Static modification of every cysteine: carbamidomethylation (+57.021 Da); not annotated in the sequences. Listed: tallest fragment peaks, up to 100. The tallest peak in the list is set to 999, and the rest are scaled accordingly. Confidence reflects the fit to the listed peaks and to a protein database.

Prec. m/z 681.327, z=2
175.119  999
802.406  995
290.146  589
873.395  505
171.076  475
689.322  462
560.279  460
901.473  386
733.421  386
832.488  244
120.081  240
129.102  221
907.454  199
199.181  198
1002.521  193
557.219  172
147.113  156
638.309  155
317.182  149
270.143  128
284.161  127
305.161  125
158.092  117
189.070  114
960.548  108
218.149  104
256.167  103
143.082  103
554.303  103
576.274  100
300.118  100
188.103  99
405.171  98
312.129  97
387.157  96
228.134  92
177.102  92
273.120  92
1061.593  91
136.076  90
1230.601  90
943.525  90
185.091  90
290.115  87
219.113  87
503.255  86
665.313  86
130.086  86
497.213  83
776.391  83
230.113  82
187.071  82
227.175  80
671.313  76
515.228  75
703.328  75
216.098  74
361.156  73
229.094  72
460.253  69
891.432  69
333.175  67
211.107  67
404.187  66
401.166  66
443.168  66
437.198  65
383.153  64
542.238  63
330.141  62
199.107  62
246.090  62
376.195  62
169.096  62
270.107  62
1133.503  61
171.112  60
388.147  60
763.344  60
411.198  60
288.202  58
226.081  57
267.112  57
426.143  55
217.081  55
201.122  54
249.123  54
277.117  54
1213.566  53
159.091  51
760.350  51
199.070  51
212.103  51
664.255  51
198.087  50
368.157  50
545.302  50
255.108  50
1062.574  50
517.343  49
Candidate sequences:
1. MGGNTVIEGVNDR | 99%
Mods: none; Monoisotopic mass: 1360.6405 Da; Bond coverage: 12 of 12; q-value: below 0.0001; Protein's organism: Mus musculus; Precursor neutral mass: 1360.639 Da; Stretches of unproven order: none
Assigned peaks: 158.092 = y1-NH3; 175.119 = y1; 189.070 = b2; 229.094 = int(GGN); 246.090 = b3; 273.120 = y2-NH3; 290.146 = y2; 330.141 = int(GGNT); 404.187 = y3; 443.168 = b5-H2O; 503.255 = y4; 542.238 = b6-H2O; 560.279 = y5; 671.313 = y6-H2O; 689.322 = y6; 802.406 = y7; 901.473 = y8; 1002.521 = y9; 1230.601 = y12

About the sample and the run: The sample was taken from Mus musculus. Protein digestion was performed with trypsin. Tandem mass spectra were obtained on Q Exactive by means of HCD fragmentation.